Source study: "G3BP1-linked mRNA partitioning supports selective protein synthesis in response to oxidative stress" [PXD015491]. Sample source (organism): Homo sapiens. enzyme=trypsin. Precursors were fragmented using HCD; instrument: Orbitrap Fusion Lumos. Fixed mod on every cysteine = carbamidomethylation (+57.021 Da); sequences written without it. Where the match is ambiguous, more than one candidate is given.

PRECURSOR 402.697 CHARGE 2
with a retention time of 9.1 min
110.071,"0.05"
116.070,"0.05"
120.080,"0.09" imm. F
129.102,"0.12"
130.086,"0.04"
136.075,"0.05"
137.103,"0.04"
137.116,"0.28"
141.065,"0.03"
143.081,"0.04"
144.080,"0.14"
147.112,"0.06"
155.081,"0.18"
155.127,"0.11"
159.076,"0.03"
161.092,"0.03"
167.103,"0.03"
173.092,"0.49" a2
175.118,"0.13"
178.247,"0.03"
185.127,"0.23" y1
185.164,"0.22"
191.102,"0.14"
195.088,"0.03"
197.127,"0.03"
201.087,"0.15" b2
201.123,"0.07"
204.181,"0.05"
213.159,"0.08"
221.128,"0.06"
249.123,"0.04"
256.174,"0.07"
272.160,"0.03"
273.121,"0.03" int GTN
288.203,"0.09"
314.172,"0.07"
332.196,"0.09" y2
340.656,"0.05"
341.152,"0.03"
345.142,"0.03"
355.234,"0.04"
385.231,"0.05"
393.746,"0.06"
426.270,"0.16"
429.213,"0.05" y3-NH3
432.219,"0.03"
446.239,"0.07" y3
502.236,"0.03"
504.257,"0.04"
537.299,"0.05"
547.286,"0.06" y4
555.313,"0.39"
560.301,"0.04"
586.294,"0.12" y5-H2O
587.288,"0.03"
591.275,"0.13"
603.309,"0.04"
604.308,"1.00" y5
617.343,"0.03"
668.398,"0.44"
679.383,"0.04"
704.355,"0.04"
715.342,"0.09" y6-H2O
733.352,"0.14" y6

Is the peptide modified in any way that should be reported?
Yes. On the peptide: a heavy SILAC label on R7.

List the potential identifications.
AEGTNFR(+10) (99%)

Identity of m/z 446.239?
The peak at m/z 446.239 is the ion y3, which here means the last 3 residues (NFR), charge 1+.

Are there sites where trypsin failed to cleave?
Zero.

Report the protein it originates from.
Programmed cell death 6-interacting protein (PDCD6IP, Q8WUM4), residues 490 to 496.